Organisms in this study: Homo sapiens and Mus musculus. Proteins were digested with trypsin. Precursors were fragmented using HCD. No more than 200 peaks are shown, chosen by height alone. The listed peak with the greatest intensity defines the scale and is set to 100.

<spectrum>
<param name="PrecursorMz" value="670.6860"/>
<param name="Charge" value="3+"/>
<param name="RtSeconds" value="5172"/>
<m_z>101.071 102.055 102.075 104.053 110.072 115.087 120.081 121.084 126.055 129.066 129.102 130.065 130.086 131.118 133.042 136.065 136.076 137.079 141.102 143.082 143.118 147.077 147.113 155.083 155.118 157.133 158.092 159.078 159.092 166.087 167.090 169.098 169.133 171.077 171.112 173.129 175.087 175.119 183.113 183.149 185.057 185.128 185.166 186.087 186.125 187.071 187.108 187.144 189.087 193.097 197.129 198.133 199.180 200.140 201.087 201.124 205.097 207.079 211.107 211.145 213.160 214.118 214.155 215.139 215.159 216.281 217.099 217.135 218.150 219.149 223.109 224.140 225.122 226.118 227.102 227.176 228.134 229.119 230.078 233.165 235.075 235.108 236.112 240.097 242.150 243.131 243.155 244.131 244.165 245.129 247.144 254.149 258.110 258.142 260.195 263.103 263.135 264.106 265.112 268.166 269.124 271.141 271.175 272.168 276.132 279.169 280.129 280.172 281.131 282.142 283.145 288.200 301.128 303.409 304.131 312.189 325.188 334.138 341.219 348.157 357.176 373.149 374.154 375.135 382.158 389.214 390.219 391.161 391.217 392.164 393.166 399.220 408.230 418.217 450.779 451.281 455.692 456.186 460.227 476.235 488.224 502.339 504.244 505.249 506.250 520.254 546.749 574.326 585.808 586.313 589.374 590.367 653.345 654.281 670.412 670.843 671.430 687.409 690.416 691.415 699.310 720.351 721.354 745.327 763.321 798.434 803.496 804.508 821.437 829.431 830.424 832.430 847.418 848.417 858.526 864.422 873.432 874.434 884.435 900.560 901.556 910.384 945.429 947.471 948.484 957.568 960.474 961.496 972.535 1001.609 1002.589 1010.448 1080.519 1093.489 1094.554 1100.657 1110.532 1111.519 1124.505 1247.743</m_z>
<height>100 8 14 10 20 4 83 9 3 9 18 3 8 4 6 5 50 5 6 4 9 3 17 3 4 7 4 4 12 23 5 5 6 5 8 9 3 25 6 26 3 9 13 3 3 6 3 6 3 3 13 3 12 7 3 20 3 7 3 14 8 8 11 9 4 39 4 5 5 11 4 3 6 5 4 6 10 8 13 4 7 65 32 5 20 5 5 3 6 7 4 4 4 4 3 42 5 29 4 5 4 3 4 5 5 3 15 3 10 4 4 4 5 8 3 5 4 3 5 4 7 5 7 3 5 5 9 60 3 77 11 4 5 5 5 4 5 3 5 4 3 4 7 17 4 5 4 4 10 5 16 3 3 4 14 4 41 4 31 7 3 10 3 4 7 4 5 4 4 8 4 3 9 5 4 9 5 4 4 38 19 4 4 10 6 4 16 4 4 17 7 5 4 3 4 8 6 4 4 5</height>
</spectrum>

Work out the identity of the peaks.
175.119 is y1 +R; 288.200 is y2 +I; 502.339 is y4 +LT; 589.374 is y5 +S; 690.416 is y6 +T; 803.496 is y7 +L; 900.560 is y8 +P; 450.779 is y8(2+); 1001.609 is y9 +T; 1100.657 is y10 +V; 1247.743 is y11 +F; 235.075 is b2 +M(ox)S; 348.157 is b3 +L; 763.321 is b6 +DYH; 382.158 is b6(2+); 910.384 is b7 +F; 455.692 is b7(2+); 158.092 is y1-17; 271.175 is y2-17; 186.125 is y3-18(2+); 171.077 is b2-64; 699.310 is b6-64; 373.149 is b6-18(2+); 546.749 is b9-18(2+); 207.079 is a2; 104.053 is immonium M; 110.072 is immonium H; 120.081 is immonium F; 136.076 is immonium Y; 121.084 is immonium F isotope; 137.079 is immonium Y isotope; 451.281 is y8(2+) isotope; 691.415 is y6 isotope; 901.556 is y8 isotope

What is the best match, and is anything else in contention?
M(ox)SLDYHFVTPLTSLTIR
Estimated confidence: 0.99

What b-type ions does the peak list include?
b2, b3, b6 and b7.